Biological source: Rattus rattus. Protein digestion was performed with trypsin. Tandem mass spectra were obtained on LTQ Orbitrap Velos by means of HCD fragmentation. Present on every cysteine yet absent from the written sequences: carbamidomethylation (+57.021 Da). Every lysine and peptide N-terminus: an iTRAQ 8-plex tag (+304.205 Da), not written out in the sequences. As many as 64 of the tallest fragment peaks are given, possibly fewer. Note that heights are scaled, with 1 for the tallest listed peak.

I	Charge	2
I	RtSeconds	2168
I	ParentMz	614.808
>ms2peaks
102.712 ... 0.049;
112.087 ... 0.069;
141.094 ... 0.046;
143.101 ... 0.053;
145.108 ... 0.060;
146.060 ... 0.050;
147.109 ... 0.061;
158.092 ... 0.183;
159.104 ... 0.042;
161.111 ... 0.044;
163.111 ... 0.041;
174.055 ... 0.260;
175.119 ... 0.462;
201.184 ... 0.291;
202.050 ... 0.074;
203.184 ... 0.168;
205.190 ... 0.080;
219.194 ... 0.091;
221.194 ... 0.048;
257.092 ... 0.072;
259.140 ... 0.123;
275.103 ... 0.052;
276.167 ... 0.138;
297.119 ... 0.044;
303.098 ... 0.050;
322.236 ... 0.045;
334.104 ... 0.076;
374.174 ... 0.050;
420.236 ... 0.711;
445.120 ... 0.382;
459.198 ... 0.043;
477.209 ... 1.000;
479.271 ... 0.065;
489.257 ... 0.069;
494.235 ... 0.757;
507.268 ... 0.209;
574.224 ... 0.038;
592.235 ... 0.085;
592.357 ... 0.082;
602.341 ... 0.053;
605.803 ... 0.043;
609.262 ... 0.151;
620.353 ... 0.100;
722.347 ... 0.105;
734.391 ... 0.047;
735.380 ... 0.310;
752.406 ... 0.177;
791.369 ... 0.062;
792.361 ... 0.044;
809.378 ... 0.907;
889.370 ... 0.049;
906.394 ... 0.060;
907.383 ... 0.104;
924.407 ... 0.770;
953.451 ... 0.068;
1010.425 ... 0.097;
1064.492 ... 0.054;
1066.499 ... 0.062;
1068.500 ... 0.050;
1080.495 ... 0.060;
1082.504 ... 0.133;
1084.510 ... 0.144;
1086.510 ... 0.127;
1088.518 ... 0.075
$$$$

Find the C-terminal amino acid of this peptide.
Arginine, i.e. R.

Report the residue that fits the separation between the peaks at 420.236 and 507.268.
Spacing 87.032 -> serine (S), residue mass 87.032.

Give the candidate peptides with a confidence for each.
DSLDW[+31.9898]TR
Match probability: 0.90

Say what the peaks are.
y3-NH3 (477.209), y6 (809.378), y3 (494.235), b1 (420.236), y1 (175.119), b4 (735.380), b2 (507.268), y1-NH3 (158.092), y4 (609.262), y2 (276.167), y2-NH3 (259.140), y5 (722.347), b3 (620.353), y4-NH3 (592.235), a3 (592.357), DW[+31.9898] internal (334.104), imm. R-NH3 (112.087), b2-H2O (489.257), b5 (953.451), a2 (479.271), y6-H2O (791.369), b3-H2O (602.341), y6-H2O iso1 (792.361), p-H2O++ (605.803)